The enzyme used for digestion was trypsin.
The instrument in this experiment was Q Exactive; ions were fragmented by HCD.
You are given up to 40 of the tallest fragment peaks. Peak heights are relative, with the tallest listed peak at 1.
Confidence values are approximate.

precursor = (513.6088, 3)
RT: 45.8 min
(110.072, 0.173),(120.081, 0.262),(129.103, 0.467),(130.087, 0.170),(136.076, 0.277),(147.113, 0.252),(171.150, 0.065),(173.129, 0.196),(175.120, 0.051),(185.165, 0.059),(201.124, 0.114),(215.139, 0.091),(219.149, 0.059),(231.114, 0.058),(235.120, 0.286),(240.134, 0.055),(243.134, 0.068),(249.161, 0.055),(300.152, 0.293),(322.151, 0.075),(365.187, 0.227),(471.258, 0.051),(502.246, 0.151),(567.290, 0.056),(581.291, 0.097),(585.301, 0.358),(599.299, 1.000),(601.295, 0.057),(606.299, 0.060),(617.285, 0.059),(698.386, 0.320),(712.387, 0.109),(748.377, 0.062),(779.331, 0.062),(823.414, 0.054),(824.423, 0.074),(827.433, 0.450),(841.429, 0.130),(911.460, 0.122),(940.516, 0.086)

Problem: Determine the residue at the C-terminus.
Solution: It is lysine (K).

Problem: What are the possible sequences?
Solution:
1. KGAVDGGLEIPHSMK (prob. 99%)

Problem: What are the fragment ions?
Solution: Imm-H (110.072), y1-H2O (129.103), y1-NH3 (130.087), y1 (147.113), internal LE-CO (215.139), internal PH (235.120), b3-NH3 (240.134), internal LE (243.134), y5++ (300.152), internal PHS (322.151), y3 (365.187), b5 (471.258), y4 (502.246), b7-H2O (567.290), y5-H2O (581.291), b7 (585.301), y5 (599.299), b8 (698.386), y6 (712.387), y7-H2O (823.414), b9 (827.433), y7 (841.429), b10 (940.516)

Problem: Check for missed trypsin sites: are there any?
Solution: The count is 1, after K1.

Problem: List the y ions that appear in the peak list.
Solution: y1, y3, y4, y5, y6 and y7.

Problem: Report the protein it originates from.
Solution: Large ribosomal subunit protein uL18 (NEMVEDRAFT_v1g179973, A7RMX8), residues 164 to 178; the same sequence is also encoded elsewhere (other genes: 1).